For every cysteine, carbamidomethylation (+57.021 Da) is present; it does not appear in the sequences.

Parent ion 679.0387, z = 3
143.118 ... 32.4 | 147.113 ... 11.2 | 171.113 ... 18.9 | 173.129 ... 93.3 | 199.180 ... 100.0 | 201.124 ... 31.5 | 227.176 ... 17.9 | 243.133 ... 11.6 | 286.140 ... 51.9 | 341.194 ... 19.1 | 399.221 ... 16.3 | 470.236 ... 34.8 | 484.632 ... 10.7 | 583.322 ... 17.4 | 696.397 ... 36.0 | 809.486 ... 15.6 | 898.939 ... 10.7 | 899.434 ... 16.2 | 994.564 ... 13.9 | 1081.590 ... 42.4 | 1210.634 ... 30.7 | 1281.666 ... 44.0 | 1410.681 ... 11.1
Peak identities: 147.113 [y1 +K]; 341.194 [y3 +GH]; 470.236 [y4 +E]; 583.322 [y5 +I]; 696.397 [y6 +L]; 809.486 [y7 +I]; 994.564 [y9 +GQ]; 1081.590 [y10 +S]; 1210.634 [y11 +E]; 1281.666 [y12 +A]; 227.176 [b2 +LI]; 399.221 [b4 +DG]; 199.180 [a2]; 143.118 [int. GL-CO]; 171.113 [int. GL]; 243.133 [int. LE]; 286.140 [int. IDG]
Proposed peptides:
- LIDGLLEAESGQILIEGHK - near certain
PTMs: none
From protein: Energy-coupling factor transporter ATP-binding protein EcfA1 (ecfA1, Q8DRR9)
Precursor neutral mass: 2034.094 Da

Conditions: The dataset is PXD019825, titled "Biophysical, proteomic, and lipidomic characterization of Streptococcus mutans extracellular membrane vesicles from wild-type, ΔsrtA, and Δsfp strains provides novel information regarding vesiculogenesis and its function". Source species: Streptococcus mutans serotype C. Sample details: material: cytoplasmic membrane; medium: Terleckyj defined medium; genotype: sfp deletion. Digestion: trypsin. What were the spectra measured on? Q Exactive HF.